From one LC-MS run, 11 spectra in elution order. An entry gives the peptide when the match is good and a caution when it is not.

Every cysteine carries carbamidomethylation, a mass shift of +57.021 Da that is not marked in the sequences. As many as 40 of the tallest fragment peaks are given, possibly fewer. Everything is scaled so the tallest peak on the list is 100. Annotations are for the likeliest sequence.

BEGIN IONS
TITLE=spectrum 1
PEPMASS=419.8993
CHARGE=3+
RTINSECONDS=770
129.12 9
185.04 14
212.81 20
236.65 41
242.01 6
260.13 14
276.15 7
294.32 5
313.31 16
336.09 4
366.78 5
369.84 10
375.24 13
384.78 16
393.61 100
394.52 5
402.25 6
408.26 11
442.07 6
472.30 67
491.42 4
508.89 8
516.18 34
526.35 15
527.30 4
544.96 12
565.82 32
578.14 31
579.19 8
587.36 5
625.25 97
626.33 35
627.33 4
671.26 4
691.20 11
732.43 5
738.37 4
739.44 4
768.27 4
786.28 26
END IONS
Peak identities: y2 +TR = 276.15 | y3 +V = 375.24 | y4 +P = 472.30 | y4^2 = 236.65 | y5 +D = 587.36 | y5^2 = 294.32 | y9^2 = 508.89 | b6 = 671.26 | b6^2 = 336.09 | b7 +D = 786.28 | b7^2 = 393.61 | b7-18^2 = 384.78 | a3 = 313.31
Sequences that fit:
1) IKVENSDPVTR - high

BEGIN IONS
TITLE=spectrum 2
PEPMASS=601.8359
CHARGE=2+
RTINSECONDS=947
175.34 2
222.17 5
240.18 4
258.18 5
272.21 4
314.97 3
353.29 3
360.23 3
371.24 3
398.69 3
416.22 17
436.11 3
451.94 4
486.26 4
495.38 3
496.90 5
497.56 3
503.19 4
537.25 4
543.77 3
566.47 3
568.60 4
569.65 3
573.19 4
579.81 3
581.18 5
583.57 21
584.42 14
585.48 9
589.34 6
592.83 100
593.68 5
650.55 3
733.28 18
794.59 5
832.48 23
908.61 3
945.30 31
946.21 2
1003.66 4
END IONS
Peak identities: y4 = 503.19 | y6 +ET = 733.28 | y7 +V = 832.48 | y8 +L = 945.30 | y9^2 +K = 537.25 | b2 +EK = 258.18 | b3 +L = 371.24 | y4-17 = 486.26 | b2-18 = 240.18 | b3-18 = 353.29 | b5-18 = 581.18 | prec-18^2 = 592.83 | y8+i = 946.21
Sequences that fit:
1) EKLVETENLK - high

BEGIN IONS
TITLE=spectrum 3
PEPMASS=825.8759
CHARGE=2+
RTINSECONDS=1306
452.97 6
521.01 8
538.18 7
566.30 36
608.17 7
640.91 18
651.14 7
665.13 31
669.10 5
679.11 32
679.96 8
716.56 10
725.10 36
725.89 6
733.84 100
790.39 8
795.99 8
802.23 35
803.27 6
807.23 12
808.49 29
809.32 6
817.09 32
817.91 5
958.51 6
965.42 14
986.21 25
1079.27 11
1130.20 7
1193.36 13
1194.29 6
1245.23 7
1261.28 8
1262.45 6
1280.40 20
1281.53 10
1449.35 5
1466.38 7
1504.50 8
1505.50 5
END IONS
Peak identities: y4 = 521.01 | y5 +S = 608.17 | y6 +G = 665.13 | y7 +H = 802.23 | y8 +Y = 965.42 | y9 +N = 1079.27 | y10 +N = 1193.36 | y11 +S = 1280.40 | y11^2 = 640.91 | y12 +W = 1466.38 | y12^2 = 733.84 | y13^2 +I = 790.39 | b8 = 986.21 | b10 +GS = 1130.20 | b11 +M = 1261.28 | b13 +NE = 1504.50 | y12-17 = 1449.35 | b6-17 = 669.10 | prec-18^2 = 817.09 | y7+i = 803.27 | y10+i = 1194.29 | y11+i = 1281.53 | b13+i = 1505.50
Sequences that fit:
1) AIWSNNYHGSMNEK - high

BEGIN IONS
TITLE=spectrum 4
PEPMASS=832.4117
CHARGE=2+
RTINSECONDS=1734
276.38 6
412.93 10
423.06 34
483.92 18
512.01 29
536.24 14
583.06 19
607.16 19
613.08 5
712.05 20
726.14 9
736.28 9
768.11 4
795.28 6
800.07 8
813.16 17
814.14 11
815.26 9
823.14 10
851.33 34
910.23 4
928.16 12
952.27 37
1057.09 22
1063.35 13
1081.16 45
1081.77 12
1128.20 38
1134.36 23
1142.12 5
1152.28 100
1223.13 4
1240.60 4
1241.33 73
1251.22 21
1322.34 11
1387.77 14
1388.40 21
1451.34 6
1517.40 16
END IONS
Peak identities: y3 +M(+15.99)EK = 423.06 | y4 +L = 536.24 | y5 +A = 607.16 | y6 +E = 736.28 | y7 +D = 851.33 | y8 +T = 952.27 | y9 +E = 1081.16 | y10 +A = 1152.28 | y11 +V = 1251.22 | y12 +A = 1322.34 | y13 +E = 1451.34 | y13^2 = 726.14 | b4 = 412.93 | b5 +V = 512.01 | b6 +A = 583.06 | b7 +E = 712.05 | b8 +T = 813.16 | b9 +D = 928.16 | b10 +E = 1057.09 | b11 +A = 1128.20 | b12 +L = 1241.33 | b13 +M(+15.99) = 1388.40 | b14 +E = 1517.40 | y10-18 = 1134.36 | b8-18 = 795.28 | b9-18 = 910.23 | b12-18 = 1223.13 | a5 = 483.92 | prec-18^2 = 823.14 | b8+i = 814.14
Sequences that fit:
1) LVEAVAETDEALM(+15.99)EK - high

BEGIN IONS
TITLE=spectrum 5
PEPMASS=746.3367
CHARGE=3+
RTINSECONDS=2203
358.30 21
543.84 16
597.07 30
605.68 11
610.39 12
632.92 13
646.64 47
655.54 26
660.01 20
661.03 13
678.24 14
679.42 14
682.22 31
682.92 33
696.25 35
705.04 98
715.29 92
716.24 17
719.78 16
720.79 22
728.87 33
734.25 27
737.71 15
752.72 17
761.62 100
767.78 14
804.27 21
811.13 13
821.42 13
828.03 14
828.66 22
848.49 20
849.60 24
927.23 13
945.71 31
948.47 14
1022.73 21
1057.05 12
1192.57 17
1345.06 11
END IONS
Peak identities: y7 = 715.29 | y7^2 = 358.30 | y8 +I = 828.66 | y13^2 = 734.25 | b12^2 = 705.04 | b13^2 +I = 761.62 | b12-18^2 = 696.25 | y7+i = 716.24
Sequences that fit:
1) HEADMEGYETFVIPDDVGGR - low

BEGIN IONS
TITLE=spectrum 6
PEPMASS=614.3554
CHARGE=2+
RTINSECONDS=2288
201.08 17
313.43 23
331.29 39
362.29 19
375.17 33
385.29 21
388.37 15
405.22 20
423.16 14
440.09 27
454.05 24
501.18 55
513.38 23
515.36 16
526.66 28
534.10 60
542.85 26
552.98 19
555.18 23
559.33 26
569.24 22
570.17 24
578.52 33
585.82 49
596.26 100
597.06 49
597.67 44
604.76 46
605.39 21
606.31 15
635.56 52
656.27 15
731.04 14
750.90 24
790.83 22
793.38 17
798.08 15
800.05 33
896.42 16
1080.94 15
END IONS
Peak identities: y5 = 534.10 | b3 +RPM = 385.29 | b7 = 793.38 | a5 = 569.24 | prec-18^2 = 605.39
Sequences that fit:
1) RPMIVPVIM(+15.99)GV - fairly high

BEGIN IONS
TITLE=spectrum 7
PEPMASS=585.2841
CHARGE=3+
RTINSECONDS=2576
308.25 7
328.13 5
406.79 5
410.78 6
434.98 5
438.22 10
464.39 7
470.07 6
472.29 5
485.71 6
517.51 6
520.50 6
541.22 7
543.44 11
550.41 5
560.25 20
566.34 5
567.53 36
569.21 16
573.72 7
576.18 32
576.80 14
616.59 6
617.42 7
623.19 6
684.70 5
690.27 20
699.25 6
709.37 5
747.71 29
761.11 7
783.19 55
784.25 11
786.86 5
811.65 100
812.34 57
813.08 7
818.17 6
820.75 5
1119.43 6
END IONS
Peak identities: y9 = 1119.43 | y9^2 = 560.25 | y11^2 +FL = 690.27 | y12^2 +D = 747.71 | y13^2 +A = 783.19 | y14^2 +G = 811.65
Sequences that fit:
1) MGADFLYSLDTLHDR - high

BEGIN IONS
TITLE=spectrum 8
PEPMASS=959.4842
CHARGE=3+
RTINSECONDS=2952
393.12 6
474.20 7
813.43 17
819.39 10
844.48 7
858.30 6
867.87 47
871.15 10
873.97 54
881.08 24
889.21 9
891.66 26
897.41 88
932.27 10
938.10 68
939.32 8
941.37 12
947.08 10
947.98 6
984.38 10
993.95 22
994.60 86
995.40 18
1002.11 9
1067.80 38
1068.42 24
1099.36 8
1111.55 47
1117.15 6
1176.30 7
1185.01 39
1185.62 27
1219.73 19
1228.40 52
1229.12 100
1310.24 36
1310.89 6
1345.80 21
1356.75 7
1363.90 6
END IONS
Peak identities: y16^2 = 881.08 | y17^2 +N = 938.10 | y18^2 +L = 994.60 | y19^2 +F = 1067.80 | y20^2 +S = 1111.55 | y21^2 +M(+15.99) = 1185.01 | y22^2 +S = 1228.40 | y22^3 = 819.39 | y23^2 +Y = 1310.24 | y23^3 = 873.97 | y24^3 +A = 897.41 | b8 = 889.21 | y21-18^2 = 1176.30 | y22-18^2 = 1219.73 | y24-18^3 = 891.66 | b9-18 = 984.38 | b25-18^2 = 1356.75 | a4 = 393.12 | y24^2 or y12-17 = 1345.80
Sequences that fit:
1) SVAYSM(+15.99)SFLNPEATLVDEDINKAFAK - fairly high

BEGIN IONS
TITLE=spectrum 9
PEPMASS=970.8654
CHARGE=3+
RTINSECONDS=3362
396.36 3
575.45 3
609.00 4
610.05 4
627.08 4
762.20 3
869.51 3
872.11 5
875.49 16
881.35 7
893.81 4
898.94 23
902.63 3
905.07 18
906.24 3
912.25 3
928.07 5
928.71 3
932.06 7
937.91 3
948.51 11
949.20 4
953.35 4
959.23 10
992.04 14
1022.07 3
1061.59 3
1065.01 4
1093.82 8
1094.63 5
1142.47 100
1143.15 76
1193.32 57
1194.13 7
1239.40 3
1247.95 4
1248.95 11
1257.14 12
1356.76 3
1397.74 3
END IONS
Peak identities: y18^2 = 948.51 | y19^2 +S = 992.04 | y21^2 +GF = 1093.82 | y22^2 +P = 1142.47 | y23^2 +T = 1193.32 | y24^2 +Q = 1257.14 | b6 = 627.08 | b9 +PGF = 928.07 | b12 +SGA = 1143.15 | y24-18^2 = 1247.95 | b6-18 = 609.00 | y26-17^3 or y26-18^3 = 898.94
Sequences that fit:
1) VVAQQTPGFSGADLENLLNEAALVAARR - fairly high

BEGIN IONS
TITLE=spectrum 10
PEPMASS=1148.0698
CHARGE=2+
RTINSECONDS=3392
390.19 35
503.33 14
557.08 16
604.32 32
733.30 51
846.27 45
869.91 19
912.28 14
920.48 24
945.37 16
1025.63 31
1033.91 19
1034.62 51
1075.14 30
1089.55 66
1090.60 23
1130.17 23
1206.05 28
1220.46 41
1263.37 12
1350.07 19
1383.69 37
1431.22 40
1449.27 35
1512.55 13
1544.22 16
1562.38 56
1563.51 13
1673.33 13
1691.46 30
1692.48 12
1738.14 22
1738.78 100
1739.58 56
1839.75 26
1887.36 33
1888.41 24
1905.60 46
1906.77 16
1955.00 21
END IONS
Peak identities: y3 +SQR = 390.19 | y4 +I = 503.33 | y5 +T = 604.32 | y6 +E = 733.30 | y7 +I = 846.27 | y8 +V = 945.37 | y10 +GS = 1089.55 | y11 +M = 1220.46 | y12 +Y = 1383.69 | y13 +E = 1512.55 | y15 +PE = 1738.78 | y15^2 = 869.91 | y16 +T = 1839.75 | y16^2 = 920.48 | y17 +D = 1955.00 | y18^2 +I = 1034.62 | b5 = 557.08 | b8 +PEE = 912.28 | b9 +Y = 1075.14 | b11 +MG = 1263.37 | b13 +SV = 1449.27 | b14 +I = 1562.38 | b15 +E = 1691.46 | b17 +TI = 1905.60 | y10+i = 1090.60 | b14+i = 1563.51 | b15+i = 1692.48 | y15+i = 1739.58 | b17+i = 1906.77
Sequences that fit:
1) VQIDTPEEYMGSVIETISQR - high

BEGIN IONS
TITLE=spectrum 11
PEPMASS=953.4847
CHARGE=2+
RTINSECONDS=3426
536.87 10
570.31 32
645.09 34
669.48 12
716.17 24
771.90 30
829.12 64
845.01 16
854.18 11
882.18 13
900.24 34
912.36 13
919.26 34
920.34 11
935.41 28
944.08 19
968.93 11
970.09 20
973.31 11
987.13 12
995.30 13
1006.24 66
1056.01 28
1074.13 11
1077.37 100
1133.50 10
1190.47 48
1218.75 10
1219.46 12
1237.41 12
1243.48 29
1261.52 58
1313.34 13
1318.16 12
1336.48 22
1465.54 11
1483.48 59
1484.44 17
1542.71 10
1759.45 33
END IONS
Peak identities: y4 = 570.31 | y7 +SYV = 919.26 | y8 +S = 1006.24 | y9 +A = 1077.37 | y10 +L = 1190.47 | y11 +A = 1261.52 | y14 +PAI = 1542.71 | y14^2 = 771.90 | b6 = 645.09 | b7 +A = 716.17 | b8 +L = 829.12 | b9 +A = 900.24 | b10 +S = 987.13 | b11 +S = 1074.13 | b12 +Y = 1237.41 | b13 +V = 1336.48 | b14 +F = 1483.48 | b16 +FE = 1759.45 | y11-18 = 1243.48 | b9-18 = 882.18 | b12-18 = 1219.46 | b14-18 = 1465.54 | prec-18^2 = 944.08 | y7+i = 920.34 | b14+i = 1484.44
Sequences that fit:
1) DTFPAIALASSYVFFEK - high

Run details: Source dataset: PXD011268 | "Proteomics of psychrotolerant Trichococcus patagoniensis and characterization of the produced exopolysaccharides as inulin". The material is from Trichococcus patagoniensis. The study examines cold adaptation in the psychrotolerant bacterium Trichococcus patagoniensis, which grows best at 30 °C but can grow below 0 °C and produces exopolysaccharide in the cold. Proteomes of cells grown at 0 °C and 30 °C were compared in quadruplicate cultures. Each sample was split into 4 gel slices, and the exopolysaccharide was characterised. Experimental condition: strain: DSM 18806T; material: cells; treatment: growth at 0 °C; extract: French press lysate, in-gel tryptic digest; fraction: gel slice b. enzyme=trypsin. Fragmentation by CID; spectra measured on LTQ Orbitrap. Expect fragment mass errors of up to 0.5 m/z.